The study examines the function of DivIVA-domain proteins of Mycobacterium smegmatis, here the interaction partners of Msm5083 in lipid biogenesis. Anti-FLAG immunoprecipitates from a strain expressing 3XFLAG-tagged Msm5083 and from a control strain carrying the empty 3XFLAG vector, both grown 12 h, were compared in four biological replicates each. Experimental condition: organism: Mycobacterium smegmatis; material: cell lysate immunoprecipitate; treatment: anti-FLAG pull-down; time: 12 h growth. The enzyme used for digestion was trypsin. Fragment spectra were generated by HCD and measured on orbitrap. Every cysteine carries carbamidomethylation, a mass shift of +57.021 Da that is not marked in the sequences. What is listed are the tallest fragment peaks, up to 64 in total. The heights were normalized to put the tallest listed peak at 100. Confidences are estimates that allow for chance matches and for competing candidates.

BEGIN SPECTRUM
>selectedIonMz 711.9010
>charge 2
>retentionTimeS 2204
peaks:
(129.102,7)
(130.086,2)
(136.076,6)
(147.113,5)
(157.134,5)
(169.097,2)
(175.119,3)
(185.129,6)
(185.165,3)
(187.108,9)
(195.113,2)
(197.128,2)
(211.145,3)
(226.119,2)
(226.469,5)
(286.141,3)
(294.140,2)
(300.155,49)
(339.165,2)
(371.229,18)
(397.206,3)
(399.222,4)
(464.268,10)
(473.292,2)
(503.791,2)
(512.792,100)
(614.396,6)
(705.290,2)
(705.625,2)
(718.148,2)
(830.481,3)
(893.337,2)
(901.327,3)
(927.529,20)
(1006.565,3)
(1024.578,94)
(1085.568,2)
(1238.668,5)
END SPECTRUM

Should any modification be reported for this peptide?
No, there is none to report.

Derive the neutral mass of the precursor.
The value is 1421.787 Da, the product of (m/z − 1.00728) and 2.

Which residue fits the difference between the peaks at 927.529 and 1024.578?
The step is 97.049; proline (P) has residue mass 97.053 and matches it.

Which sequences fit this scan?
1) IADVPPTDVIVQR, probability 99%

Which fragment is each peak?
y1 (175.119), y5 (614.396), y7 (830.481), y8 (927.529), y8 2+ (464.268), y9 (1024.578), y9 2+ (512.792), y11 (1238.668), b2 (185.129), b3 (300.155), b4 (399.222), y9-H2O (1006.565), y9-H2O 2+ (503.791), a2 (157.134), a4 (371.229), int(PP) (195.113), int(VP) (197.128), int(ADV) (286.141)

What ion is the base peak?
m/z 512.792 corresponds to y9 2+, i.e. the last 9 residues (PPTDVIVQR), charge 2+.